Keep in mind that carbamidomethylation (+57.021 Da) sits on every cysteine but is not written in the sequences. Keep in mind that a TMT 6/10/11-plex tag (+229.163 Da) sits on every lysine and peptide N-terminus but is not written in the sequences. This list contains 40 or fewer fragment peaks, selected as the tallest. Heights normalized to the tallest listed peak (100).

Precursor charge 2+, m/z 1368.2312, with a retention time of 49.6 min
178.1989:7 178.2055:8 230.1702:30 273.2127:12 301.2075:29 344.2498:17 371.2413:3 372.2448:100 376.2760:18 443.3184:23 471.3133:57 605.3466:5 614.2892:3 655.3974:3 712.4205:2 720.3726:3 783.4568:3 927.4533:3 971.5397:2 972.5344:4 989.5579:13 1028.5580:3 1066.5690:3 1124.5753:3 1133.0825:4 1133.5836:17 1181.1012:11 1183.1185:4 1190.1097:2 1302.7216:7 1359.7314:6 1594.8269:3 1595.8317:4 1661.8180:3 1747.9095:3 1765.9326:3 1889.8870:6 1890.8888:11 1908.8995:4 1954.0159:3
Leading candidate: AAVPSGASTGIYEALELRDNDK
Posterior probability: 0.99
Molecular formula: C113[13C]8H197N29[15N]2O40
Theoretical neutral mass: 2734.4543 Da
Error: -2.4 ppm
Share of listed intensity explained: 80%
Backbone bonds with an ion: 14 of 21
Observed mass: 2734.448 Da
Stretches of unproven order: P4-S5, S8-T9, Y12-E13, A14-E16, L17-R18, N20-D21
Peak assignments: {"cleaved tag": 230.1702, "a1": 273.2127, "b1": 301.2075, "a2": 344.2498, "b2": 372.2448, "y1": 376.2760, "a3": 443.3184, "b3": 471.3133, "y3": 605.3466, "b5": 655.3974, "b6": 712.4205, "y4": 720.3726, "b7": 783.4568, "b9": 971.5397, "y6-NH3": 972.5344, "y6": 989.5579, "b10": 1028.5580, "y19-NH3^2": 1124.5753, "y19^2": 1133.0825, "y9": 1302.7216, "p-NH3^2": 1359.7314, "y11": 1594.8269, "y11 13C": 1595.8317, "y13-NH3": 1747.9095}

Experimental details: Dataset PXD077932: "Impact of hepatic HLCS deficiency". The sample originates from Mus musculus. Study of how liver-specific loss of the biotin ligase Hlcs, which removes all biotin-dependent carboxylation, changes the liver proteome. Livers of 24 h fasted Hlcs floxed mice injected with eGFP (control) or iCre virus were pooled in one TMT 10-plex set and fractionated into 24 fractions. Experimental condition: run type: fraction series; material: liver; genotype: Hlcs floxed; time: 24 h fasted; tmt mix: eGFP-injected control and iCre-injected Hlcs liver knockout; fraction: 1. The sample was digested using trypsin. Fragmentation was carried out by HCD, with Orbitrap Fusion Lumos as the instrument.